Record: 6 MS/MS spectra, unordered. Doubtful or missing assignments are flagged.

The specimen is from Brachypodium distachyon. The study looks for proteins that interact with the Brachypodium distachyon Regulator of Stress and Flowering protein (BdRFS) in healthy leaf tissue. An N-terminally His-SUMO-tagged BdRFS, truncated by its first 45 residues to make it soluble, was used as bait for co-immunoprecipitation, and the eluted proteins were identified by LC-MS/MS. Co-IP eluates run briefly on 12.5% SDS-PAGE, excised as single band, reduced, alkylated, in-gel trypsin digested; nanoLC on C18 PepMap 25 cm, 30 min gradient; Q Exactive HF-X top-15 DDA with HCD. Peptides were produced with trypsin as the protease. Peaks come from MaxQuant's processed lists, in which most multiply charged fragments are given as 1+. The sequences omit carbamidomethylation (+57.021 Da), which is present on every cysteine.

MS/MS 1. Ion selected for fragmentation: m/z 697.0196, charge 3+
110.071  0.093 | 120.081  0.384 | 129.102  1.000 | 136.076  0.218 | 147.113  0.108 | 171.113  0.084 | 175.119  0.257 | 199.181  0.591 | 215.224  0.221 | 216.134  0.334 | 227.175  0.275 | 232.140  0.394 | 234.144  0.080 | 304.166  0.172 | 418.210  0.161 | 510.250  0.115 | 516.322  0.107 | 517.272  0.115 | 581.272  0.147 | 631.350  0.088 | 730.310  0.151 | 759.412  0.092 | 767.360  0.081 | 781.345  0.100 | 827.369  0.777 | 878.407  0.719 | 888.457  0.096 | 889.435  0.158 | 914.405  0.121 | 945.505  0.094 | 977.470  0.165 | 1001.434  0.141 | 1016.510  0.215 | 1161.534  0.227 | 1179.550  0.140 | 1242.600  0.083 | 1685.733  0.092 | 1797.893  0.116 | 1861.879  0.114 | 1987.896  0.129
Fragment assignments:
y1 +R 175.119
y4 +NVK 516.322
y5 +D 631.350
y6 +Q 759.412
y7 +E 888.457
y8 +Q 1016.510
y15 1861.879
b2 +LL 227.175
y15-CH4SO 1797.893
a2 199.181
imm H 110.071
imm Y 136.076
Top candidate: LLEYGHM[Oxidation]LVQEQDNVKR as its M+1 isotope (prob. 0.65) or another sequence or form (prob. 0.35)

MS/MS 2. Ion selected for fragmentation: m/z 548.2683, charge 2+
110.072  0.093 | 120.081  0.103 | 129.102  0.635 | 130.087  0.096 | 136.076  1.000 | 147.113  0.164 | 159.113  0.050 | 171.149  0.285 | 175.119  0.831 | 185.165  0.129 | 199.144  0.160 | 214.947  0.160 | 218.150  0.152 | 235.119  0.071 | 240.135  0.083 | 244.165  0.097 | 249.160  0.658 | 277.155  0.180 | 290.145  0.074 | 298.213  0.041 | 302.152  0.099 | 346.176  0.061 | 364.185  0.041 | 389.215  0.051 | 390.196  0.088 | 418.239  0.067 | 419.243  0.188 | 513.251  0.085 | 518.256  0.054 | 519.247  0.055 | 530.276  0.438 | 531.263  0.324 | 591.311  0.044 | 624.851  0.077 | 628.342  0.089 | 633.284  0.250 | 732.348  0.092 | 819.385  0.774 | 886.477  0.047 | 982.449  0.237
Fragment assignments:
y1 +K 147.113
y2 +A 218.150
y4 +GN 389.215
y5 +E 518.256
y6 +N[Deamidated] 633.284
y7 +V 732.348
y8 +S 819.385
y9 +Y 982.449
b2 +IY 277.155
b3 +S 364.185
y1-H2O 129.102
y1-NH3 130.087
b3-H2O 346.176
a2 249.160
imm Y 136.076
Top candidate: IYSVN[Deamidated]EGNAK (prob. 0.80) or IYSVNEGN[Deamidated]AK (prob. 0.15)
The doubt is over which residue is modified.

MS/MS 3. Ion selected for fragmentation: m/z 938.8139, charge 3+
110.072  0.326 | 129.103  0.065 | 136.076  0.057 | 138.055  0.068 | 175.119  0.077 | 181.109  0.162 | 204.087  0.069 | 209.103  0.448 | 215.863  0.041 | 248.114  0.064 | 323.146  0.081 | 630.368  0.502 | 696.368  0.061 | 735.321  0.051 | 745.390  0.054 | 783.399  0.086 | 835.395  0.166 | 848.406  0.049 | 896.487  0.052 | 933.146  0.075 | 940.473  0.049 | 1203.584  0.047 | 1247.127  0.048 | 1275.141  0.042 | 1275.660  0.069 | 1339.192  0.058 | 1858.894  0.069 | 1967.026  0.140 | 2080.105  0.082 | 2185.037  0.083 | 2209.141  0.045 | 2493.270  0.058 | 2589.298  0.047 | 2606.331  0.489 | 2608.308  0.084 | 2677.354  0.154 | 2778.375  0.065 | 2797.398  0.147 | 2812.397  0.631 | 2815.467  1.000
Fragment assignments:
y1 +R 175.119
y5 630.368
y6 +N[Deamidated] 745.390
y17 1967.026
y18 +L 2080.105
y19 +E 2209.141
y22++ +GPW 1275.141
y23 +G 2606.331
y24 +A 2677.354
y24++ 1339.192
b2 +HA 209.103
b4 +GG 323.146
b7 +PWE 735.321
b8 +L 848.406
b20 2185.037
y23-NH3 2589.298
b3-H2O 248.114
b23-H2O 2493.270
b23-H2O++ 1247.127
a2 181.109
precursor-NH3+++ 933.146
int. PWELGL 696.368
imm H 110.072
Top candidate: HAGGPWELGLTETHQTLIQN[Deamidated]GLRER (prob. 0.90)
PTMs: deamidation on N20
Explained intensity: 54%

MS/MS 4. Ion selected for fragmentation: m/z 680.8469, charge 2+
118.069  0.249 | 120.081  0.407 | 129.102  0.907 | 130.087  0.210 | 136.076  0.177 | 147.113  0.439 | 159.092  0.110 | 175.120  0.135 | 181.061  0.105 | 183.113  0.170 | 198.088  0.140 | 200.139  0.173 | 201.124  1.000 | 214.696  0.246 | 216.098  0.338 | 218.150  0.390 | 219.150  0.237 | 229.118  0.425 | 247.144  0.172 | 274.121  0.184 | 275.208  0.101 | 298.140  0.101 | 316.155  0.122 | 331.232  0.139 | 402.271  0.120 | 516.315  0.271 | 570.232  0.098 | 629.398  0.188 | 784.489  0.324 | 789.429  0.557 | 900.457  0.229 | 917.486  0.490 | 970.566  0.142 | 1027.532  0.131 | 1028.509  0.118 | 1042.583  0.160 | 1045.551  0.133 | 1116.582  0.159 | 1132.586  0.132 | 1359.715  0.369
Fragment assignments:
y1 +K 147.113
y2 +A 218.150
y3 +L 331.232
y4 +A 402.271
y5 +N 516.315
y6 +L 629.398
y7 +C 789.429
y8 +Q 917.486
y9 +Q 1045.551
y10 +S 1132.586
b2 +N[Deamidated]L 229.118
y1-H2O 129.102
y1-NH3 130.087
y2-H2O 200.139
y8-NH3 900.457
b3-H2O 298.140
a2 201.124
int. SQ-H2O 198.088
int. SQ 216.098
int. CL 274.121
Top candidate: N[Deamidated]LSQQCLNALAK (prob. 0.98)
PTMs: deamidation on N1
Explained intensity: 64%

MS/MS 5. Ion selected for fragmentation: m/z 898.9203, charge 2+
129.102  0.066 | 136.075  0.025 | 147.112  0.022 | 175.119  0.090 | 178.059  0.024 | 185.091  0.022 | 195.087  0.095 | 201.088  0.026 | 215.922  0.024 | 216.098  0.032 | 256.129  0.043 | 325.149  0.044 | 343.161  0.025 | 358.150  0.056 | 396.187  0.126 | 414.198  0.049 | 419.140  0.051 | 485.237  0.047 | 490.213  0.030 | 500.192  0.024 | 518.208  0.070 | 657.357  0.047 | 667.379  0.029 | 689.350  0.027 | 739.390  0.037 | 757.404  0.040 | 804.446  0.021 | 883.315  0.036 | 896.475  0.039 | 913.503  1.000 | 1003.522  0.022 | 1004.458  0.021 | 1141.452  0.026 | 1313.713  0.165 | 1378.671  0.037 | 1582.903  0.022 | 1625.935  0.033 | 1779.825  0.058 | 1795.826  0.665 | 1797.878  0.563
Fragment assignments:
y1 +R 175.119
y8 913.503
y12++ 689.350
b4 419.140
b5 +V 518.208
y8-NH3 896.475
b5-H2O 500.192
a5 490.213
precursor 1795.826
imm Y 136.075
Top candidate: SSEDVYSDPGSPMLRR as its M+1 isotope (prob. 0.80) or another sequence or form (prob. 0.20)

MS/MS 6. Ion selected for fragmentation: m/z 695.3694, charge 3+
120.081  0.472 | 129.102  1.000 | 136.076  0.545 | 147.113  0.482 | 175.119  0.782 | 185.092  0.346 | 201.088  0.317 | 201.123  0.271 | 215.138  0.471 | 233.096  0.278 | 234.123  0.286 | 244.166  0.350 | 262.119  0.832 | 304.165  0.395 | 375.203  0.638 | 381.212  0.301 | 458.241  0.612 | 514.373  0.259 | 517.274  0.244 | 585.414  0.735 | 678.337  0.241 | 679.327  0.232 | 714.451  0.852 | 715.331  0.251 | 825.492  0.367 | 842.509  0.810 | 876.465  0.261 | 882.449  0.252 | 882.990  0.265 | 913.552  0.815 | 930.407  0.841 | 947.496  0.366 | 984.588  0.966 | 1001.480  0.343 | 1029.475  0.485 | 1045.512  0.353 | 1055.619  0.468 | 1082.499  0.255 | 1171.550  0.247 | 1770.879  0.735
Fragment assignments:
y1 +R 175.119
y4 +LLL 514.373
y5 +A 585.414
y6 +E 714.451
y7 +Q 842.509
y8 +A 913.552
y9 +A 984.588
y10 +A 1055.619
y17++ 882.990
b8 930.407
b9 +V 1029.475
b11 +AA 1171.550
b10-H2O 1082.499
a9 1001.480
int. EA 201.088
Top candidate: TW[Dioxidation]GGRPENVAAAQEALLLR (prob. 0.85) or another sequence or form (prob. 0.15)
PTMs: dioxidation on W2
Explained intensity: 44%